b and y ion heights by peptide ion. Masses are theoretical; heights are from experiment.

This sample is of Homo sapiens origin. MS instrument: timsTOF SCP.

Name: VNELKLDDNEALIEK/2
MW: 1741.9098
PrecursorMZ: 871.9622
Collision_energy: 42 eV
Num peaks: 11
276.155 72 y2
343.161 100 b3
389.239 68 y3
456.245 49 b4
502.324 43 y4
573.361 64 y5
697.424 59 b6
816.446 11 y7
1046.500 43 y9
1159.584 53 y10
1241.601 34 b11

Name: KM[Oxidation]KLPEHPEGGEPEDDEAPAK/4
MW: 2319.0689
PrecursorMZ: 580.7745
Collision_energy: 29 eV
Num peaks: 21
315.203 67 y3
373.172 42 y7 2+
386.240 31 y4
404.233 20 b3
440.739 43 b7 2+
486.219 79 y9 2+
489.266 51 b8 2+
515.282 32 y5
517.317 43 b4
582.298 57 b10 2+
610.808 40 b11 2+
630.309 54 y6
675.330 100 b12 2+
723.856 29 b13 2+
745.336 42 y7
788.377 40 b14 2+
874.379 26 y8
880.471 23 b7
958.929 28 y18 2+
971.432 32 y9
1349.652 9 b12

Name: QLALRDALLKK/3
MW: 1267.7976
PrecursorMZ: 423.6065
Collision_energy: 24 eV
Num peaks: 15
242.150 25 b2
275.208 34 y2
313.187 24 b3
388.292 21 y3
422.274 40 y7 2+
478.816 44 y8 2+
497.806 48 b9 2+
501.376 42 y4
514.335 100 y9 2+
561.853 23 b10 2+
570.877 37 y10 2+
687.440 13 y6
697.399 21 b6
843.541 24 y7
994.604 10 b9

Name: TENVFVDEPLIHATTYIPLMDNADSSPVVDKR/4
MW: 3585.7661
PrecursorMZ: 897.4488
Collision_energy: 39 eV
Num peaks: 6
345.140 52 b3
444.209 42 b4
517.309 79 y4
591.277 50 b5
805.373 100 b7
1002.521 33 y9

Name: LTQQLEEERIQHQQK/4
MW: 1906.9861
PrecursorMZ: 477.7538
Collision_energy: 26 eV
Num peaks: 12
403.230 57 y3
533.791 52 y8 2+
540.289 47 y4
584.340 30 b5
598.313 71 y9 2+
662.834 100 y10 2+
719.376 63 y11 2+
783.405 65 y12 2+
817.418 43 b13 2+
847.434 62 y13 2+
881.448 61 b14 2+
1127.569 25 b9

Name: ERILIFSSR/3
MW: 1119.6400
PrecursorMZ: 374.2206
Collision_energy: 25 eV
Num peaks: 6
286.151 53 b2
349.183 68 y3
399.235 67 b3
496.251 56 y4
512.319 100 b4
625.403 48 b5

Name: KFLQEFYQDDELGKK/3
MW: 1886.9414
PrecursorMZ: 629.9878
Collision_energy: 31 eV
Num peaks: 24
276.171 90 b2
323.682 100 b5 2+
332.229 67 y3
389.255 59 b3
445.313 87 y4
466.738 50 y8 2+
478.747 65 b7 2+
517.313 85 b4
548.269 77 y9 2+
574.356 58 y5
621.804 79 y10 2+
646.356 78 b5
689.383 63 y6
750.354 65 y12 2+
778.867 48 b12 2+
793.424 79 b6
804.410 93 y7
806.896 76 y13 2+
807.378 65 b13 2+
871.425 39 b14 2+
880.430 55 y14 2+
932.468 84 y8
956.488 21 b7
1095.532 28 y9

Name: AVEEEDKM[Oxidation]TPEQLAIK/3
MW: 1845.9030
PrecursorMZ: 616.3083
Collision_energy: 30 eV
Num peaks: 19
260.197 74 y2
300.155 66 b3
331.234 79 y3
399.740 61 y7 2+
444.318 33 y4
474.703 30 b8 2+
558.241 84 b5
572.377 34 y5
573.753 34 b10 2+
645.342 100 y11 2+
673.268 32 b6
701.419 39 y6
709.863 56 y12 2+
774.385 57 y13 2+
798.472 58 y7
801.362 63 b7
838.906 68 y14 2+
899.520 45 y8
948.398 44 b8

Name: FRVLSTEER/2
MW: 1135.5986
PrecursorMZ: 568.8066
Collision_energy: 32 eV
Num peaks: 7
304.162 75 y2
304.177 74 b2
516.329 100 b4
734.368 63 y6
833.436 43 y7
833.452 85 b7
962.494 56 b8

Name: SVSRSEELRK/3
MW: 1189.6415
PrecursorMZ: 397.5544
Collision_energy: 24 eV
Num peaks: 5
416.298 61 y3
430.241 6 b4
502.778 58 y8 2+
545.341 49 y4
552.312 100 y9 2+

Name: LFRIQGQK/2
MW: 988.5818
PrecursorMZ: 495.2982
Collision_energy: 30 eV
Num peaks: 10
332.193 69 y3
417.261 99 b3
460.251 74 y4
530.345 100 b4
573.336 60 y5
658.404 69 b5
715.425 99 b6
729.437 25 y6
843.484 43 b7
876.505 64 y7

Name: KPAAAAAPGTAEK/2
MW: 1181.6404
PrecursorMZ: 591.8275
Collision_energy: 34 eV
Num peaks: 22
226.155 10 b2
276.155 27 y2
297.192 10 b3
347.193 19 y3
368.229 28 b4
439.266 27 b5
448.240 31 y4
505.262 16 y5
510.303 32 b6
581.341 68 b7
602.314 100 y6
673.352 43 y7
678.393 12 b8
735.415 26 b9
744.389 59 y8
815.426 26 y9
836.462 22 b10
886.463 34 y10
907.500 13 b11
957.500 31 y11
1036.542 10 b12
1054.553 32 y12

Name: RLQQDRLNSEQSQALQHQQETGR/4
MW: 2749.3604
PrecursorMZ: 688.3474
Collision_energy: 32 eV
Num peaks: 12
333.188 54 y3
462.231 31 y4
492.236 84 y8 2+
590.289 45 y5
620.823 54 b10 2+
641.337 44 b5
718.348 42 y6
728.369 44 b12 2+
827.916 100 b14 2+
855.407 42 y7
948.488 22 b16 2+
983.465 30 y8

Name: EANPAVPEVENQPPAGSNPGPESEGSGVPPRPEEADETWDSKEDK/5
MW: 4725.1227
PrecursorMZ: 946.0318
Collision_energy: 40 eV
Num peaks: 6
315.130 82 b3
483.220 74 b5
569.257 100 y9 2+
582.288 60 b6
907.452 56 b9
1014.961 77 y17 2+